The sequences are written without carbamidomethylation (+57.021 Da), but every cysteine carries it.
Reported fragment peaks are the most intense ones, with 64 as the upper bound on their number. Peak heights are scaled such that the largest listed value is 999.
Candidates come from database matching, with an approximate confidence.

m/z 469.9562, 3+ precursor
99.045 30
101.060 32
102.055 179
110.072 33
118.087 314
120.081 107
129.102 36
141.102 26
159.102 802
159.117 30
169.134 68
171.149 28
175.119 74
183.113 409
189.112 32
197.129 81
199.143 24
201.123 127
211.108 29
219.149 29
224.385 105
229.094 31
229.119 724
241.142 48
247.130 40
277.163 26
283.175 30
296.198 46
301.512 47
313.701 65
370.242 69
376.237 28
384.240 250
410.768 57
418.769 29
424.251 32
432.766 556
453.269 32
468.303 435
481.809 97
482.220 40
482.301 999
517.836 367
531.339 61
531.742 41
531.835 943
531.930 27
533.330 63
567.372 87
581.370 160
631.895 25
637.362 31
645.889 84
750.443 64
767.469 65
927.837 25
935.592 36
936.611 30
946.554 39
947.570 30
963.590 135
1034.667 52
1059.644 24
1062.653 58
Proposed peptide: RRPMILPVVVEV 99%
Mods: none
Calculated monoisotopic mass: 1406.8432 Da
Error: +2.5 ppm
Matched intensity: 57%
Bonds covered: 6 of 11
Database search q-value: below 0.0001
Source protein: Ribonuclease J (rnj, A0ABY6IG02)
Species: Streptomyces peucetius
Observed mass: 1406.847 Da
Marked peaks: 102.055 immonium E; 118.087 y1; 169.134 int(PV-CO); 171.149 int(VV-CO); 197.129 int(PV); 199.143 int(VV); 229.119 y2-H2O; 247.130 y2; 296.198 int(PVV); 384.240 b6++; 424.251 b7-NH3++; 432.766 b7++; 482.301 b8++; 531.835 b9++; 581.370 b10++; 637.362 b5-NH3; 645.889 b11++; 750.443 b6-NH3; 767.469 b6; 935.592 a8; 946.554 b8-NH3; 963.590 b8; 1034.667 a9; 1062.653 b9

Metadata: Sample species: Streptomyces peucetius subsp. caesius. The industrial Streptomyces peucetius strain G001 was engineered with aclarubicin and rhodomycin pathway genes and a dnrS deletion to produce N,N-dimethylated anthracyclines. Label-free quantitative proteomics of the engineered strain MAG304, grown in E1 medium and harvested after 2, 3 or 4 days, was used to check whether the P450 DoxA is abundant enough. The proteins were cleaved with trypsin. The measurements used Q Exactive HF as the mass spectrometer and HCD for fragmentation.